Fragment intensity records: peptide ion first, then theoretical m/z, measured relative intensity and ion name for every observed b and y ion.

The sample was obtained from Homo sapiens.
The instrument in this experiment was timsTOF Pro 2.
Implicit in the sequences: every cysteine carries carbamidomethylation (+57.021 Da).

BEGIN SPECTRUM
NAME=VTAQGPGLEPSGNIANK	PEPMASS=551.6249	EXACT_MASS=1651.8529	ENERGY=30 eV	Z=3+
#mz	Height	annotation
261.156	93	y_2
280.164	67	y_5++
332.193	91	y_3
400.219	75	b_4
400.717	369	y_8++
445.277	137	y_4
457.241	83	b_5
465.238	94	y_9++
554.293	95	b_6
559.320	134	y_5
598.817	88	y_12++
611.315	283	b_7
616.341	206	y_6
627.328	64	y_13++
691.357	100	y_14++
703.373	321	y_7
724.399	151	b_8
726.876	98	y_15++
800.426	999	y_8
853.441	73	b_9
929.469	56	y_9
1042.553	69	y_10
1094.548	59	b_12
1099.574	62	y_11
1196.627	29	y_12
END SPECTRUM

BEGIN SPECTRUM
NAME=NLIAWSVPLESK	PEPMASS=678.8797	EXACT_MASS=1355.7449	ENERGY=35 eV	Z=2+
#mz	Height	annotation
228.134	536	b_2
341.218	423	b_3
363.187	672	y_3
412.255	485	b_4
573.324	632	y_5
672.393	824	y_6
685.367	508	b_6
759.425	999	y_7
945.504	547	y_8
1016.541	564	y_9
1129.625	451	y_10
END SPECTRUM

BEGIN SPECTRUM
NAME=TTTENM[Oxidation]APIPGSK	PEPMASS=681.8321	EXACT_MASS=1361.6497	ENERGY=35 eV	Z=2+
#mz	Height	annotation
388.219	811	y_4
598.356	999	y_6
669.393	676	y_7
694.271	670	b_6
816.428	688	y_8
975.445	676	b_9
END SPECTRUM

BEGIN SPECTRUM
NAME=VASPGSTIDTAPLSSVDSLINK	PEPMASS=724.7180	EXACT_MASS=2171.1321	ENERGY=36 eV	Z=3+
#mz	Height	annotation
374.240	426	y_3
412.219	188	b_5
574.356	180	y_5
586.830	999	y_11++
689.383	213	y_6
713.383	224	b_8
788.451	163	y_7
875.483	100	y_8
909.478	213	y_18++
962.515	196	y_9
1172.652	157	y_11
END SPECTRUM

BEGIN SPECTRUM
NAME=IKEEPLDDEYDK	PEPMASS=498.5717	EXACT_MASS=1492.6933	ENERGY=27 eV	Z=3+
#mz	Height	annotation
262.140	999	y_2
299.166	611	b_5++
371.229	370	b_3
413.221	153	b_7++
425.203	382	y_3
497.722	571	y_8++
500.271	266	b_4
554.246	397	y_4
597.324	489	b_5
669.273	455	y_5
690.812	477	y_11++
710.408	300	b_6
784.300	470	y_6
825.435	345	b_7
897.384	367	y_7
994.436	260	y_8
END SPECTRUM

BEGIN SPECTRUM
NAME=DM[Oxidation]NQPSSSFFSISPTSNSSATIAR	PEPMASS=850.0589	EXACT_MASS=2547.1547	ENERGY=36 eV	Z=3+
#mz	Height	annotation
246.156	482	y_2
263.070	318	b_2
359.240	443	y_3
377.113	422	b_3
460.288	538	y_4
504.259	678	y_10++
505.171	711	b_4
531.325	375	y_5
552.786	999	y_11++
596.302	984	y_12++
602.224	294	b_5
618.357	354	y_6
652.844	500	y_13++
689.256	410	b_6
696.360	416	y_14++
705.389	425	y_7
769.894	518	y_15++
776.288	318	b_7
819.432	345	y_8
863.320	137	b_8
906.464	226	y_9
973.976	422	y_19++
1007.512	223	y_10
1010.388	523	b_9
1022.503	559	y_20++
1104.564	280	y_11
1143.553	390	y_22++
1157.457	241	b_10
1191.596	241	y_12
1244.489	253	b_11
1357.573	300	b_12
1444.605	274	b_13
END SPECTRUM

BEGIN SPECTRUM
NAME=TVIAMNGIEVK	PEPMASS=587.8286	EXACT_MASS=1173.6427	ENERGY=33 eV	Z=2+
#mz	Height	annotation
201.123	516	b_2
314.207	523	b_3
375.224	442	y_3
488.308	687	y_4
545.329	832	y_5
659.372	327	y_6
790.413	531	y_7
800.433	108	b_8
861.450	999	y_8
974.534	769	y_9
END SPECTRUM

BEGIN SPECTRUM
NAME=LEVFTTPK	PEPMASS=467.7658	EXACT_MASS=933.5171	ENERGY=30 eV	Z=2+
#mz	Height	annotation
243.134	980	b_2
244.166	803	y_2
345.213	999	y_3
446.261	545	y_4
489.271	595	b_4
593.329	760	y_5
692.398	932	y_6
821.440	913	y_7
END SPECTRUM

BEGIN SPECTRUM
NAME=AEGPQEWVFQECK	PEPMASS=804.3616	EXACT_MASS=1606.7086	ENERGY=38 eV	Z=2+
#mz	Height	annotation
307.143	464	y_2
436.186	744	y_3
483.220	612	b_5
564.245	622	y_4
612.262	347	b_6
711.313	999	y_5
798.342	443	b_7
810.381	571	y_6
897.410	372	b_8
996.461	469	y_7
1125.503	290	y_8
1350.615	510	y_10
END SPECTRUM

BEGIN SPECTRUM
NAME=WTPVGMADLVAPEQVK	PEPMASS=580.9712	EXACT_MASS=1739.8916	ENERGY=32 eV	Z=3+
#mz	Height	annotation
484.255	900	b_4
503.282	829	y_4
541.277	170	b_5
600.335	999	y_5
671.372	655	y_6
770.441	457	y_7
858.381	575	b_8
998.552	763	y_9
END SPECTRUM

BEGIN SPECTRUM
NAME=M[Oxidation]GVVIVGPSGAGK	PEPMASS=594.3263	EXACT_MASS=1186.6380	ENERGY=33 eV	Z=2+
#mz	Height	annotation
304.133	554	b_3
403.201	579	b_4
516.278	642	y_6
516.285	567	b_5
573.299	474	y_7
672.367	432	y_8
672.375	193	b_7
785.452	554	y_9
884.520	999	y_10
END SPECTRUM